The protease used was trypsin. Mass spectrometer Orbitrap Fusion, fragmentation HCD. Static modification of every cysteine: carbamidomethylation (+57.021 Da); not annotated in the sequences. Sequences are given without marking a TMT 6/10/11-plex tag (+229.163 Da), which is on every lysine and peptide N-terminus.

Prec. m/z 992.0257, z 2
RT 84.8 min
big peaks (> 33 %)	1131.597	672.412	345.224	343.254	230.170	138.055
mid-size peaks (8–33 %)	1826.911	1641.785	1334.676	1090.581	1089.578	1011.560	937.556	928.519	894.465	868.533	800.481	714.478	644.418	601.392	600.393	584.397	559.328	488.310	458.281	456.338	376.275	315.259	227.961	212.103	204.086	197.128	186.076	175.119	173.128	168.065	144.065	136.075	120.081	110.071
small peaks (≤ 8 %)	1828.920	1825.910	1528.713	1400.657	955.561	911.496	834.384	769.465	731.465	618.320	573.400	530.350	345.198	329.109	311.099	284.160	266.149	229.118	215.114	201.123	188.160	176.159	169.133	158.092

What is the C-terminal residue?
Arginine, i.e. R.

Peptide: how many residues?
Peptide length = 15 residues.

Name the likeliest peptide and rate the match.
IIQFENDIYTGDLGR (0.99)

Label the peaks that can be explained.
175.119 -> y1+; 345.224 -> y3+; 618.320 -> y6+; 894.465 -> y8+; 343.254 -> b1+; 456.338 -> b2+; 584.397 -> b3+; 731.465 -> b4+; 1089.578 -> b7+; 158.092 -> y1-NH3+; 215.114 -> y2-NH3+; 315.259 -> a1+; 120.081 -> imm F; 136.075 -> imm Y; 230.170 -> cleaved tag; 1090.581 -> b7+ iso1

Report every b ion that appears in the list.
b1, b2, b3, b4 and b7.

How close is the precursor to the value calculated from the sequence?
Calculation gives m/z 992.0229, hence an error of +2.8 ppm.